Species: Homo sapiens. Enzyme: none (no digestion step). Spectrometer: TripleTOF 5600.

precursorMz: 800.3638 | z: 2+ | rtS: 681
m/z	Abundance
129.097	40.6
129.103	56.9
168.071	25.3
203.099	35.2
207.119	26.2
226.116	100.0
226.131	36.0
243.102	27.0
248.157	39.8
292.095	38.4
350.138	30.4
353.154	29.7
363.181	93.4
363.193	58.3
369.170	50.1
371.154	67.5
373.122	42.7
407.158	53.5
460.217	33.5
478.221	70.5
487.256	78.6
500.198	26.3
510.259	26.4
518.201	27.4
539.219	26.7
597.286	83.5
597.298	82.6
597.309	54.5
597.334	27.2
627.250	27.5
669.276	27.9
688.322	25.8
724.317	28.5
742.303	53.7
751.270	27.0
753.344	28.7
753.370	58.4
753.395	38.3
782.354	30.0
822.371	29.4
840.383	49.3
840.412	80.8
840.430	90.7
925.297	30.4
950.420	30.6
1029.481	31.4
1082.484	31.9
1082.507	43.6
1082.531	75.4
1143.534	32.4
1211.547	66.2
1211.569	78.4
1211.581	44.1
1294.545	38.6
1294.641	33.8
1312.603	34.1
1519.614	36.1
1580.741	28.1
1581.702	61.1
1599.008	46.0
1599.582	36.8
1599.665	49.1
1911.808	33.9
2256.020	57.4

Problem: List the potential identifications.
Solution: ADTTENQSGVSFDKT
Reliability: secure, 99%
Other contenders: none

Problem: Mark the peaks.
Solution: 248.157 y2+, 350.138 int SFD, 363.193 y3+, 371.154 b4-H2O+, 478.221 int SFDK, 500.198 b5-H2O+, 510.259 y4+, 518.201 b5+, 597.286 y5+, 742.303 b7-H2O+, 753.370 y7+, 822.371 y8-H2O+, 840.412 y8+, 950.420 y9-H2O+, 1082.507 y10+, 1211.547 y11+, 1294.545 y12-H2O+, 1312.603 y12+

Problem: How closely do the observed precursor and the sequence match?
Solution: +4.4 ppm, based on a calculated m/z of 800.3603.

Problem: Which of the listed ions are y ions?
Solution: y2, y3, y4, y5, y7, y8, y10, y11 and y12.

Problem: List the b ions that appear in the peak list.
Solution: b5.